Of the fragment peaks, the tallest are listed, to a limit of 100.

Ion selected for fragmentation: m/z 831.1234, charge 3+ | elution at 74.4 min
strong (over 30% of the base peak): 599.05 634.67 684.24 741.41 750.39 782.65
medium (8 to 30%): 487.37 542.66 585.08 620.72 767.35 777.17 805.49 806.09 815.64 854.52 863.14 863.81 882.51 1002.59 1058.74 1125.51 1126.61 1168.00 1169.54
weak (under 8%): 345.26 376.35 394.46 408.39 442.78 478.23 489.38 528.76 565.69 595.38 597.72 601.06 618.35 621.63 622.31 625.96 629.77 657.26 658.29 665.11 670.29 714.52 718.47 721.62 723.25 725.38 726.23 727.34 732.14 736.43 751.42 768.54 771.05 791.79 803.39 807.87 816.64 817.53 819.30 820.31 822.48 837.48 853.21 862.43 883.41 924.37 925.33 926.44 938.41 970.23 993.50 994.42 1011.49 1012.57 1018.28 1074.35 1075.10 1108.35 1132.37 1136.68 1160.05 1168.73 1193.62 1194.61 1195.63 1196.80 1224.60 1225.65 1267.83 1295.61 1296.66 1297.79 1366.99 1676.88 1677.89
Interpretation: (tmt)-DLK(tmt)PGNLAVNEDC(mmts)ELK(tmt) (99%)
Error: +2.1 ppm | Bonds covered: 12 of 15 | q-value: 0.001 | Neutral mass: 2490.348 Da | Order taken from the database: L2-K3, P4-N6
What each peak is: y1 376.35, y2 489.38, y3 618.35, y4 767.35, y5 882.51, y6 1011.49, y7 1125.51, y8 1224.60, y9 1295.61, y13 1676.88, y15²⁺ 1074.35, b1 345.26, b3 815.64, b6²⁺ 542.66, b7 1196.80, b7²⁺ 599.05, b8 1267.83, b8²⁺ 634.67, b9 1366.99, b9²⁺ 684.24, b10²⁺ 741.41, b11²⁺ 805.49, b12²⁺ 863.14, b15²⁺ 1058.74, y4-NH3 750.39, y4-NH3 13C 751.42, y4 13C 768.54, y5 13C 883.41, y7 13C 1126.61, y8 13C 1225.65, y9 13C 1296.66, y13 13C 1677.89

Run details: The sample comes from Homo sapiens. Peptides were generated by digestion with trypsin. Setup: Orbitrap Fusion Lumos, CID. The fragment scans are low resolution (about ±0.5 m/z).